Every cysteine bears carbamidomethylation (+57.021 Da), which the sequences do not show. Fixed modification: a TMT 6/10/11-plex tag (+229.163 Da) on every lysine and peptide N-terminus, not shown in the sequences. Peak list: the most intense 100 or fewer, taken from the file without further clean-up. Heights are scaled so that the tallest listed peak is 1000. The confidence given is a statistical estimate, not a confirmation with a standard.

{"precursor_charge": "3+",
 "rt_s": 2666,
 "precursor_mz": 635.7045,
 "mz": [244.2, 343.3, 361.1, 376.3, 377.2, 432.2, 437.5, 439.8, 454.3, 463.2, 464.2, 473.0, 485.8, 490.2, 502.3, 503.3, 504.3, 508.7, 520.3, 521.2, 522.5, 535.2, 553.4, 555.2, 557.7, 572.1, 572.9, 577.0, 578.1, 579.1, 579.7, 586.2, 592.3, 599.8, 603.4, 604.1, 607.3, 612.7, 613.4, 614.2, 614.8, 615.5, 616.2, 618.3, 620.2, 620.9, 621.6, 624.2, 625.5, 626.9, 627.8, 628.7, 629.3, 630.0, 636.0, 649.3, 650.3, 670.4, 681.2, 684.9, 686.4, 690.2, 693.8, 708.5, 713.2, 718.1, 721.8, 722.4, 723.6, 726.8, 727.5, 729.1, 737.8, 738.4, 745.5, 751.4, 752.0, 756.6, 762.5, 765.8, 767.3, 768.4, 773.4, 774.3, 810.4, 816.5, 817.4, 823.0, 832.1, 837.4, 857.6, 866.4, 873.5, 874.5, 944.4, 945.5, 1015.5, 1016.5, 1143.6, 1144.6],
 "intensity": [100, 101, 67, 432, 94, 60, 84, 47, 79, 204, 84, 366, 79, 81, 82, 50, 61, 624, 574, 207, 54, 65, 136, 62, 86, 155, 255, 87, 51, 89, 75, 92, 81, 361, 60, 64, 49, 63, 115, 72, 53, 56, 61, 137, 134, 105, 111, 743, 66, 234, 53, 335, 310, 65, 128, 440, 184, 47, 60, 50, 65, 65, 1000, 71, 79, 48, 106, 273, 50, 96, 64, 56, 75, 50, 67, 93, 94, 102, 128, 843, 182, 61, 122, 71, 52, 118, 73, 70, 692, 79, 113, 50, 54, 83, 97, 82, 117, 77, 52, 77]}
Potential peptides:
1. IFGPTAGAAQLEGSK 99%
PTMs: only the fixed ones
Monoisotopic mass: 1904.0773 Da
Mass error: +7.5 ppm
Bonds covered: 11 of 14
Source protein: Phosphoribosylamine--glycine ligase (purD, Q8X612)
Position in protein: 91-105
Protein's organism: Escherichia coli
Measured neutral mass: 1904.092 Da
Residues the ladder does not order: G3-A6
Labelled peaks: b1 = 343.3, y1 = 376.3, y1 M+1 = 377.2, b7^2 = 437.5, y2 = 463.2, y2 M+1 = 464.2, b8^2 = 473.0, b2 = 490.2, y3-H2O = 502.3, b9^2 = 508.7, y3 = 520.3, y3 M+1 = 521.2, b11^2 = 628.7, y4 = 649.3, y4 M+1 = 650.3, b12^2 = 693.8, y13^2 = 708.5, b13^2 = 721.8, b14-H2O^2 = 756.6, y5 = 762.5, b14^2 = 765.8, b6 = 816.5, b6 M+1 = 817.4, b8 = 944.4, b9 = 1015.5, b9 M+1 = 1016.5, b10 = 1143.6

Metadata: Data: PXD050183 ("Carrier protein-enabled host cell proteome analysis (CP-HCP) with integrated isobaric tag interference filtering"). The sample originates from Escherichia coli. Sample conditions: strain: DH5-alpha; material: cell lysate digest; medium: LB broth. The protease used was trypsin. The measurements used Orbitrap Fusion as the mass spectrometer and CID for fragmentation. Low-resolution MS/MS; allow 0.5 m/z on fragment masses.